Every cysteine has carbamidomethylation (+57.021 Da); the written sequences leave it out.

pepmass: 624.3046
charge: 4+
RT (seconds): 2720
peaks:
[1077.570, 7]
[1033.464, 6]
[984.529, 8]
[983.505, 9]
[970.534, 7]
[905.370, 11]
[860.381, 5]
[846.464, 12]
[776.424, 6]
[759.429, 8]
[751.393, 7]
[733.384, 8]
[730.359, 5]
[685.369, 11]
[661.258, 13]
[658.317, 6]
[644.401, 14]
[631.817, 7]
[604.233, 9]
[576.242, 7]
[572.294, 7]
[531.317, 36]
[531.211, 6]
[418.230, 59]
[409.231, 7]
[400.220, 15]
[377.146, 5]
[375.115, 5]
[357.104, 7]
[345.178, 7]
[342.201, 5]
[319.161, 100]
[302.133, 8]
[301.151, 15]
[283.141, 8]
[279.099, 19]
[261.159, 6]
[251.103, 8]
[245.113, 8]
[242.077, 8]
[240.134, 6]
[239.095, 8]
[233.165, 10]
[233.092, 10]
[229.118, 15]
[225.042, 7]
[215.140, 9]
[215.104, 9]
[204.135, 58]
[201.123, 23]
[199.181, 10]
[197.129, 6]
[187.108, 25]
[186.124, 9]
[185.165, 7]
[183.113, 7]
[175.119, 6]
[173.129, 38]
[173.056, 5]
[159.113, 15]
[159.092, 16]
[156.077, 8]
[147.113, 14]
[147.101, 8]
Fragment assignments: 147.113 [y1]; 204.135 [y2]; 319.161 [y3]; 418.230 [y4]; 531.317 [y5]; 644.401 [y6]; 759.429 [y7]; 846.464 [y8]; 279.099 [b2]; 604.233 [b5]; 661.258 [b6]; 905.370 [b8]; 1033.464 [b9]; 186.124 [y2-H2O]; 187.108 [y2-NH3]; 301.151 [y3-H2O]; 302.133 [y3-NH3]; 400.220 [y4-H2O]; 730.359 [b14-NH3²⁺]; 251.103 [a2]; 576.242 [a5]; 173.056 [int DG]; 173.129 [int TV-CO]; 183.113 [int TV-H2O]; 201.123 [int TV]; 215.104 [int VD]; 229.118 [int DL]; 342.201 [int DLI]; 345.178 [int GTVS]; 375.115 [int DGSD]
Candidates:
  YDSTHGPFKGTVSVDGSDLIVN[Deamidated]GK | almost certain
Mods: deamidation on N22; Monoisotopic mass: 2493.2023 Da; Cleavages seen: 13 of 23; From protein: Glyceraldehyde-3-phosphate dehydrogenase (MMYC01_202119, G0Z838); Taxon: Madurella mycetomatis

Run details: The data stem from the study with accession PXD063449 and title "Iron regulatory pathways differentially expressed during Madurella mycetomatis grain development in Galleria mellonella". The sample was obtained from Madurella mycetomatis. Sample details: strain: MM55; material: mycelia; treatment: iron limitation; time: 7 days; medium: iron-deplete yeast nitrogen base with glucose and glutamine, pH 6.5; extract: SDS lysate, FASP tryptic digest. Proteolysis: trypsin. Tandem mass spectra were obtained on Q Exactive by means of HCD fragmentation.